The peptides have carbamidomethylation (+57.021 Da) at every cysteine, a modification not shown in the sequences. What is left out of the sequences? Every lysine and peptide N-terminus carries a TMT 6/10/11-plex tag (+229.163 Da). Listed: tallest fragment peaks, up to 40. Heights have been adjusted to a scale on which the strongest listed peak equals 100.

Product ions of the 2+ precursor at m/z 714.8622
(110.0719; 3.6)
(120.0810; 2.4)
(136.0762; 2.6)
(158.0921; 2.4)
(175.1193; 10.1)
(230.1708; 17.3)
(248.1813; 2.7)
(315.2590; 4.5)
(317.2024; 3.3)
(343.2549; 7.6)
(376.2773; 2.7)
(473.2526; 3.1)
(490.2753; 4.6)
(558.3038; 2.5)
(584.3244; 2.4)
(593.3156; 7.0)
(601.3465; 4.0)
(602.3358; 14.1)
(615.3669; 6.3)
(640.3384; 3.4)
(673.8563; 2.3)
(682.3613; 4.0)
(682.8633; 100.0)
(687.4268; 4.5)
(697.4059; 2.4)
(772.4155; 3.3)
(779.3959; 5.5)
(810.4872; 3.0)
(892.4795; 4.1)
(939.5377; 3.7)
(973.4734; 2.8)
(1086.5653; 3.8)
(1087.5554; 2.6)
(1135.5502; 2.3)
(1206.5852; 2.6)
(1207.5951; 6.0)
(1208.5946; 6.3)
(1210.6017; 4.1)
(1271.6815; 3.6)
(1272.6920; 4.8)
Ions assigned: 682.8633 is p-CH4SO^2, 230.1708 is whole tag, 175.1193 is y1, 593.3156 is b3, 779.3959 is b4, 892.4795 is b5, 317.2024 is b1, 772.4155 is y6-CH4SO, 120.0810 is F immonium, 158.0921 is y1-NH3
Peptide: SFEWLSQM[Oxidation]R
Confidence in the match: fairly confident, 90%
Runners-up: n/a
Chemical formula: C61[13C]4H98N15[15N]O18S
Calculated mass: 1427.7070 Da
Error: +2.0 ppm
Intensity explained: 56%
Order taken from the database: F2-E3, S6-M8

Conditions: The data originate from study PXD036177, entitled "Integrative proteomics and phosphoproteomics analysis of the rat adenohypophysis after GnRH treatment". Origin (species): Rattus norvegicus. Experimental condition: material: adenohypophysis; multiplexed conditions: negative control and GnRH (gonadorelin) treated. enzyme=trypsin. The fragmentation method was HCD, and the measurements were made on Q Exactive HF.